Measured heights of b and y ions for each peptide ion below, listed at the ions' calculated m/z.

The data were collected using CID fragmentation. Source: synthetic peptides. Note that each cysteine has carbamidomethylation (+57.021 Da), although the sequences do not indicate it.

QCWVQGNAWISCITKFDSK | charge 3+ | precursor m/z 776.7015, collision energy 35
234.145 6 y(2);
248.624 1 y(4)^2;
289.096 3 b(2);
349.172 2 y(3);
363.195 1 y(6)^2;
475.176 3 b(3);
496.240 6 y(4);
543.268 7 y(9)^2;
574.244 4 b(4);
599.810 5 y(10)^2;
624.335 3 y(5);
692.850 12 y(11)^2;
702.303 9 b(5);
725.383 8 y(6);
728.369 11 y(12)^2;
759.324 42 b(6);
785.390 6 y(13)^2;
813.901 91 y(14)^2;
838.467 5 y(7);
873.367 6 b(7);
877.930 100 y(15)^2;
916.932 3 b(15)^2;
927.464 45 y(16)^2;
944.404 8 b(8);
990.466 5 b(16)^2;
998.498 4 y(8);
1020.504 45 y(17)^2;
1047.980 6 b(17)^2;
1085.530 8 y(9);
1100.519 4 y(18)^2;
1198.614 4 y(10);
1243.568 1 b(10);
1330.600 1 b(11);
1384.693 1 y(11);
1626.794 1 y(14)

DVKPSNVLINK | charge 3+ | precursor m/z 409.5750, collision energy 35
131.081 1 y(2)^2;
147.113 1 y(1);
172.102 1 b(3)^2;
215.103 14 b(2);
220.629 1 b(4)^2;
244.166 17 y(4)^2;
261.156 5 y(2);
264.145 1 b(5)^2;
293.700 9 y(5)^2;
321.166 8 b(6)^2;
343.198 1 b(3);
350.721 2 y(6)^2;
370.701 59 b(7)^2;
374.240 77 y(3);
394.237 1 y(7)^2;
427.243 37 b(8)^2;
440.250 1 b(4);
442.764 2 y(8)^2;
487.324 100 y(4);
506.811 92 y(9)^2;
527.282 4 b(5);
540.806 1 b(10)^2;
556.345 1 y(10)^2;
586.392 7 y(5);
641.325 46 b(6);
700.435 1 y(6);
740.394 28 b(7);
787.467 1 y(7);
853.478 1 b(8);
884.520 1 y(8)

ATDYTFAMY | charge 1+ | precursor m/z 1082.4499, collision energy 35
313.122 1 y(2);
384.159 1 y(3);
451.182 2 b(4);
531.227 2 y(4);
552.230 3 b(5);
632.275 3 y(5);
699.298 11 b(6);
770.336 36 b(7);
795.338 2 y(6);
901.376 100 b(8);
910.365 1 y(7);
1011.413 1 y(8)